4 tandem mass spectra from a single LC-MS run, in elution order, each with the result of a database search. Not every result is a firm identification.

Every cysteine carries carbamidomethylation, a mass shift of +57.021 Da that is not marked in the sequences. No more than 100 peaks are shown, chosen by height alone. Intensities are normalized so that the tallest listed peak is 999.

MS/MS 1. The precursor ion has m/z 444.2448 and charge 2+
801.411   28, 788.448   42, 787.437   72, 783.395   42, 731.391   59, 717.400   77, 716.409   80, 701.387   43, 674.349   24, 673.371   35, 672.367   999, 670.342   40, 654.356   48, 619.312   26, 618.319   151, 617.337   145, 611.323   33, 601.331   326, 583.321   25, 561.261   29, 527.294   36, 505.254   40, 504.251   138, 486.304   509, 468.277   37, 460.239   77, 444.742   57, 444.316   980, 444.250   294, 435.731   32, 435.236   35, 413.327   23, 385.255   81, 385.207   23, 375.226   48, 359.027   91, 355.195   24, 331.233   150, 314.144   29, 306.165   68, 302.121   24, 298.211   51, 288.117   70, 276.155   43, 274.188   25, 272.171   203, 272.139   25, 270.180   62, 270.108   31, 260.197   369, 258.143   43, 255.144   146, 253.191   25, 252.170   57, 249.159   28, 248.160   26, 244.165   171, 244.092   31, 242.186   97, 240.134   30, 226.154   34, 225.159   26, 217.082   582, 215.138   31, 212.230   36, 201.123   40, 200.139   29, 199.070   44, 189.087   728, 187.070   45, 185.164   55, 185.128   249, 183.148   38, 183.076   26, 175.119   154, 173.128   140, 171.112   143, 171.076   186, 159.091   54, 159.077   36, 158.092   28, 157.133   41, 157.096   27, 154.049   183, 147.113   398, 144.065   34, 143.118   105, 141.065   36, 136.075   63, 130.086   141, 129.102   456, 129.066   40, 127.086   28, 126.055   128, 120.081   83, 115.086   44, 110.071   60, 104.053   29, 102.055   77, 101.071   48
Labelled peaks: 101.071 is immonium Q, 102.055 is immonium E, 129.102 is a1, 130.086 is y1-17, 147.113 is y1, 242.186 is a2, 252.170 is b2-18, 258.143 is y2-18, 270.180 is b2, 276.155 is y2, 375.226 is y3, 385.207 is b3, 435.236 is prec-18(2+), 435.731 is prec-17(2+), 618.319 is y5, 731.391 is y6
Candidates, best first:
1) K(+27.99)LDQVEK (confidence 65%)
2) (+27.99)-KLDQVEK (confidence 10%)
The fragments leave the site open.
Precursor neutral mass: 886.475 Da

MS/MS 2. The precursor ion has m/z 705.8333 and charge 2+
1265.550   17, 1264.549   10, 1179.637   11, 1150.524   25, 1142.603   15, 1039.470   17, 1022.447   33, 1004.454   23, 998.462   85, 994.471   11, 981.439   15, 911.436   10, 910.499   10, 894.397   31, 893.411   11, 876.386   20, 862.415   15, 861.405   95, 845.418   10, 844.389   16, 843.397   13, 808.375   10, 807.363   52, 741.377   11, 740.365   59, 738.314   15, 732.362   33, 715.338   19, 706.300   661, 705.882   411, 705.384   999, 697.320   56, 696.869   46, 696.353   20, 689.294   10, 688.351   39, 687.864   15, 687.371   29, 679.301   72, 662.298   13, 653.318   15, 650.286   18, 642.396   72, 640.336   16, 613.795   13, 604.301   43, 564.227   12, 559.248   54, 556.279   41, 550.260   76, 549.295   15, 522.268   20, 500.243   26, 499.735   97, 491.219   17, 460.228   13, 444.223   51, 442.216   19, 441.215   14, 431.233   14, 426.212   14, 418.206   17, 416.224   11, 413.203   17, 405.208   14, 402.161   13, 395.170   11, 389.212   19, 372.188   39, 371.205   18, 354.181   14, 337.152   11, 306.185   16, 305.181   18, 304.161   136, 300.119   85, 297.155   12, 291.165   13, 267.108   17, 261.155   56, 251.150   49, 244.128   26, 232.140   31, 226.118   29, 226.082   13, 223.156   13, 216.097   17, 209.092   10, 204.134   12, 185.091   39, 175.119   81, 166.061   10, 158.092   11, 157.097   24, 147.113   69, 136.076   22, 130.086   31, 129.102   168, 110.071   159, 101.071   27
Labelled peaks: 101.071 is immonium Q, 110.071 is immonium H, 129.102 is y1-18, 130.086 is y1-17, 147.113 is y1, 157.097 is a2, 185.091 is b2, 216.097 is int. QS, 223.156 is int. LH-28, 244.128 is y2-17, 251.150 is int. LH, 261.155 is y2, 267.108 is int. HE, 300.119 is b3, 371.205 is y3-18, 372.188 is y3-17, 389.212 is y3, 413.203 is b4, 491.219 is y8-17(2+), 499.735 is y8(2+), 500.243 is y4-17, 522.268 is a5, 550.260 is b5, 556.279 is y9(2+), 604.301 is y5, 613.795 is y10(2+), 679.301 is b6, 697.320 is prec-17(2+), 715.338 is y6-17, 732.362 is y6, 807.363 is b7, 843.397 is y7-18, 844.389 is y7-17, 861.405 is y7, 862.415 is y7 13C, 876.386 is b8-18, 894.397 is b8, 981.439 is y8-17, 998.462 is y8, 1004.454 is b9-18, 1022.447 is b9, 1150.524 is b10, 1264.549 is b11
Candidates, best first:
1) (+27.99)-GVDLHEQSQQNK (confidence 85%)
Precursor error: -1.0 ppm
Precursor neutral mass: 1409.652 Da
Stretches of unproven order: G1-V2

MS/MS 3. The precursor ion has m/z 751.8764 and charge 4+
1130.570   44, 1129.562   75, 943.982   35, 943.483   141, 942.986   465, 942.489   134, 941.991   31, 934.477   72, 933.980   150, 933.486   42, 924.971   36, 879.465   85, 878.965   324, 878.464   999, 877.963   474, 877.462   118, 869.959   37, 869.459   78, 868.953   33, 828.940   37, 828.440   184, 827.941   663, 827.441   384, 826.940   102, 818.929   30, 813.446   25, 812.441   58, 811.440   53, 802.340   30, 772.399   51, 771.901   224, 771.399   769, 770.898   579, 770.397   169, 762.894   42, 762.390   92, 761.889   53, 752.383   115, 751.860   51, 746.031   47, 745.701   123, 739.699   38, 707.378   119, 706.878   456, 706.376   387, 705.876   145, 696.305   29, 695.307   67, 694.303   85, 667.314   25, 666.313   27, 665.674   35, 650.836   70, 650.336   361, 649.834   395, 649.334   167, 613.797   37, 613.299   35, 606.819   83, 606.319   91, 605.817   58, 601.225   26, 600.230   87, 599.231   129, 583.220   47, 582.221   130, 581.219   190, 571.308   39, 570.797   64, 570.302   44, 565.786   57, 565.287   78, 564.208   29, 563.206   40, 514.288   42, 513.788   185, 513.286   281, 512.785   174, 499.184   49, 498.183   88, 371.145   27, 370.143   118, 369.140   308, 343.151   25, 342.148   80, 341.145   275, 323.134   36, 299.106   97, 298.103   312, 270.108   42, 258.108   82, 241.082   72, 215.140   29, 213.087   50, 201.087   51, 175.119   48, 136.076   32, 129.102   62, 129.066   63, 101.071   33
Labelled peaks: none made
Candidates, best first: unknown
Precursor neutral mass: 3003.476 Da

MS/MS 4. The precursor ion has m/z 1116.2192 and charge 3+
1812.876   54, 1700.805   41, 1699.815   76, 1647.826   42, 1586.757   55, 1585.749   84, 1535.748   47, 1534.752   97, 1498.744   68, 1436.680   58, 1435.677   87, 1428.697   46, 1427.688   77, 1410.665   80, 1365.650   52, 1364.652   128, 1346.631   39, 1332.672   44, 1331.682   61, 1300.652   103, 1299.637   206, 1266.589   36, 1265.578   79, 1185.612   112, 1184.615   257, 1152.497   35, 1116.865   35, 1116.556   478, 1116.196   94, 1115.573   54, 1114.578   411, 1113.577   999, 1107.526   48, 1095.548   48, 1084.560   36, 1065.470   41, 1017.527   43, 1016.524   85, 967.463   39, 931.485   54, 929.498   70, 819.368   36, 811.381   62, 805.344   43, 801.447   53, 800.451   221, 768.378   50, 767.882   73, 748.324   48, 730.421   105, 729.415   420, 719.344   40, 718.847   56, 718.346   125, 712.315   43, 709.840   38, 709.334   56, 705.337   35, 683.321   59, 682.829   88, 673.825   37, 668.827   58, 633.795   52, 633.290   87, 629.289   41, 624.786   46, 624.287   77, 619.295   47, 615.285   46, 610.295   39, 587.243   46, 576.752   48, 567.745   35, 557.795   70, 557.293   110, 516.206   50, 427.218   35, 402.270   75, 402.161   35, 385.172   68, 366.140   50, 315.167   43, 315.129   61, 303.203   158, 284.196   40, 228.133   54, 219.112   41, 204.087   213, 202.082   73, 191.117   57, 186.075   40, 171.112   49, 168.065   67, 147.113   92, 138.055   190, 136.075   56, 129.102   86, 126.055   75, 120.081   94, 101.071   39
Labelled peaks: 101.071 is immonium Q, 120.081 is immonium F, 129.102 is y1-18, 136.075 is immonium Y, 147.113 is y1, 171.112 is int. VA, 191.117 is a2, 202.082 is int. NS, 219.112 is b2, 228.133 is int. IN, 284.196 is int. LVA, 303.203 is y3, 315.129 is int. AQD, 315.167 is int. INS, 385.172 is int. APSE, 402.161 is int. SAQD, 402.270 is y4, 427.218 is int. PTEV, 557.293 is y11(2+), 557.795 is y11(2+) 13C, 567.745 is b11-18(2+), 576.752 is b11(2+), 615.285 is b6-18, 624.287 is b12-18(2+), 624.786 is b12-18(2+) 13C, 633.290 is b6, 673.825 is b13-18(2+), 682.829 is b13(2+), 709.334 is b14-18(2+), 709.840 is b14-18(2+) 13C, 718.346 is b14(2+), 718.847 is b14(2+) 13C, 719.344 is b14(2+) 13C2, 729.415 is y7, 730.421 is y7 13C, 748.324 is b7, 767.882 is b15(2+), 768.378 is b15(2+) 13C, 800.451 is y8, 805.344 is b8, 929.498 is y9, 1016.524 is y10, 1017.527 is y10 13C, 1065.470 is b10, 1113.577 is y11, 1114.578 is y11 13C, 1115.573 is y11 13C2, 1152.497 is b11, 1184.615 is y12, 1185.612 is y12 13C, 1265.578 is b12, 1266.589 is b12 13C, 1299.637 is y13, 1346.631 is b13-18, 1364.652 is b13, 1365.650 is b13 13C, 1410.665 is y14-17, 1427.688 is y14, 1428.697 is y14 13C, 1435.677 is b14, 1436.680 is b14 13C, 1498.744 is y15, 1534.752 is b15, 1535.748 is b15 13C, 1585.749 is y16, 1586.757 is y16 13C, 1647.826 is b16, 1699.815 is y17, 1700.805 is y17 13C, 1812.876 is y18
Candidates, best first:
1) AFNN(+0.98)KGDGPYSLVAVINSAQDAPSEAPTEVGVK (confidence 50%)
2) AFN(+0.98)NKGDGPYSLVAVINSAQDAPSEAPTEVGVK (confidence 45%)
The fragments leave the site open.
Precursor neutral mass: 3345.636 Da

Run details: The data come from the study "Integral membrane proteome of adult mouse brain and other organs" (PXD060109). Sampled organism(s): Mus musculus. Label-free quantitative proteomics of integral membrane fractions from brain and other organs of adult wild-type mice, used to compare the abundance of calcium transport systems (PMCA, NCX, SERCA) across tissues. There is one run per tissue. The sample: genotype: wild type; material: forebrain; extract: integral membrane fraction (carbonate-extracted); time: adult. The digestion used trypsin.